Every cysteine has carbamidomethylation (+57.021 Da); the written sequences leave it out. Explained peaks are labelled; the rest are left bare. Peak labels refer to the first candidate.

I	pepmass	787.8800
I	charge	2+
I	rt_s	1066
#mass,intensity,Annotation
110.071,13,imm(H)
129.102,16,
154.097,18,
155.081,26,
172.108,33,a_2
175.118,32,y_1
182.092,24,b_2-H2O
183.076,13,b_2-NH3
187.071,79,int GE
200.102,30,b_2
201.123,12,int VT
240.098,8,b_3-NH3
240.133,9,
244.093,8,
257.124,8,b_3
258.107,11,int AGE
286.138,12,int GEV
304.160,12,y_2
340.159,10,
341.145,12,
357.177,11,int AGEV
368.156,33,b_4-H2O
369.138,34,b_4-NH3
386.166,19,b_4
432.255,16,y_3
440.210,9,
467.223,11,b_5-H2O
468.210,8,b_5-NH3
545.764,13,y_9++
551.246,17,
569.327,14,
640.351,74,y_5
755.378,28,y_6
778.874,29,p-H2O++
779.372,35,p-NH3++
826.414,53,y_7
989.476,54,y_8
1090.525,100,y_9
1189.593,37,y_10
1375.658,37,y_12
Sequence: QAGEVTYADAHKER - confident
Chemical formula: C66H103N21O24
Calculated mass: 1573.7485 Da
Mass error: -1.9 ppm
Bond coverage: 11 of 13
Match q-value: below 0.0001
Protein's organism: Homo sapiens
Neutral mass: 1573.745 Da
Stretches of unproven order: Q1-A2, A10-H11

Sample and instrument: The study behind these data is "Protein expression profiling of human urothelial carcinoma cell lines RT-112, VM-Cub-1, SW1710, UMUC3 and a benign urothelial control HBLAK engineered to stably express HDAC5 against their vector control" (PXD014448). The sample material stems from Homo sapiens. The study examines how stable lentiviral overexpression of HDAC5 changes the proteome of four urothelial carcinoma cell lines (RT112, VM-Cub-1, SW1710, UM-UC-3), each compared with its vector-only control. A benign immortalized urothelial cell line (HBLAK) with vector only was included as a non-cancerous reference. Recorded for this sample: strain: VM-CUB-1; material: cultured cells; genotype: empty vector control; health: urothelial carcinoma; medium: DMEM GlutaMAX with 10% fetal calf serum. For digestion, trypsin was used. The mass spectrometer used was Q Exactive, with HCD as the fragmentation method.